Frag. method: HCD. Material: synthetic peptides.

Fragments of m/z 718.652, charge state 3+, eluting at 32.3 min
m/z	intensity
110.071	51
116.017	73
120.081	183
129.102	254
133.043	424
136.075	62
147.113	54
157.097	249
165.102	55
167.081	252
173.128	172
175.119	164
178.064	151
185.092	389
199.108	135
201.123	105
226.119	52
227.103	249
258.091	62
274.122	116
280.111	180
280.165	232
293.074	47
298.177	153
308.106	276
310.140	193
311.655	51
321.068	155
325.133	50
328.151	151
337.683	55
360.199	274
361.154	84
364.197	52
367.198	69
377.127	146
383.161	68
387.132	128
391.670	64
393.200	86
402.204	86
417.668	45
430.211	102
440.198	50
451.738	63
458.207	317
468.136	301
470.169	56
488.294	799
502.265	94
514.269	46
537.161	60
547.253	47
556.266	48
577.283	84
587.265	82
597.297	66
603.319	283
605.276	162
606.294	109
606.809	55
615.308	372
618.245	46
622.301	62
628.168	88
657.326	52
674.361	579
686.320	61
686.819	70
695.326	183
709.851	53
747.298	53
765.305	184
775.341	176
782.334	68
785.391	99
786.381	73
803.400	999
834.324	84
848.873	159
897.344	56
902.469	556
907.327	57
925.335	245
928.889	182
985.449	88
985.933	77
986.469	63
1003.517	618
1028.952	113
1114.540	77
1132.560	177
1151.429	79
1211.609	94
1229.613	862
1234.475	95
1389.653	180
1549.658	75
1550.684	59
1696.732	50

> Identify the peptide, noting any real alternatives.
PSLC[+57.0215]FC[+57.0215]C[+57.0215]PETVEADKGQR (confidence 99%)

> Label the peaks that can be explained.
175.119 -> y(1) | 360.199 -> y(3) | 488.294 -> y(4) | 603.319 -> y(5) | 674.361 -> y(6) | 337.683 -> y(6)++ | 803.400 -> y(7) | 402.204 -> y(7)++ | 902.469 -> y(8) | 451.738 -> y(8)++ | 1003.517 -> y(9) | 502.265 -> y(9)++ | 1132.560 -> y(10) | 1229.613 -> y(11) | 615.308 -> y(11)++ | 1389.653 -> y(12) | 695.326 -> y(12)++ | 775.341 -> y(13)++ | 1696.732 -> y(14) | 848.873 -> y(14)++ | 928.889 -> y(15)++ | 1028.952 -> y(17)++ | 185.092 -> b(2) | 298.177 -> b(3) | 458.207 -> b(4) | 605.276 -> b(5) | 765.305 -> b(6) | 925.335 -> b(7) | 1151.429 -> b(9) | 657.326 -> y(6)-NH3 | 785.391 -> y(7)-H2O | 786.381 -> y(7)-NH3 | 393.200 -> y(7)-H2O++ | 1114.540 -> y(10)-H2O | 1211.609 -> y(11)-H2O | 686.320 -> y(12)-H2O++ | 167.081 -> b(2)-H2O | 280.165 -> b(3)-H2O | 440.198 -> b(4)-H2O | 587.265 -> b(5)-H2O | 747.298 -> b(6)-H2O | 907.327 -> b(7)-H2O | 1234.475 -> b(10)-H2O | 157.097 -> a(2) | 430.211 -> a(4) | 577.283 -> a(5) | 897.344 -> a(7) | 173.128 -> internal SL-CO | 199.108 -> internal PE-CO | 201.123 -> internal SL | 227.103 -> internal PE | 258.091 -> internal C[+57.0215]P | 274.122 -> internal LC[+57.0215] | 280.111 -> internal C[+57.0215]F-CO | 293.074 -> internal C[+57.0215]C[+57.0215]-CO | 308.106 -> internal C[+57.0215]F | 310.140 -> internal PET-H2O | 321.068 -> internal C[+57.0215]C[+57.0215] | 328.151 -> internal PET | 361.154 -> internal SLC[+57.0215] | 387.132 -> internal C[+57.0215]PE | 468.136 -> internal C[+57.0215]FC[+57.0215] | 556.266 -> internal PETVE | 628.168 -> internal C[+57.0215]FC[+57.0215]C[+57.0215] | 120.081 -> Imm-F | 133.043 -> Imm-C(cam) | 686.819 -> y(12)-H2O++ M+1

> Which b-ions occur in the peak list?
b2, b3, b4, b5, b6, b7 and b9.

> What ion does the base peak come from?
Peak m/z 803.400 -> y(7): the last 7 residues (EADKGQR), charge 1+.

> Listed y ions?
y1, y3, y4, y5, y6, y7, y8, y9, y10, y11, y12, y13, y14, y15 and y17.

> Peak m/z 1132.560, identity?
Peak m/z 1132.560 -> y(10): the last 10 residues (ETVEADKGQR), charge 1+.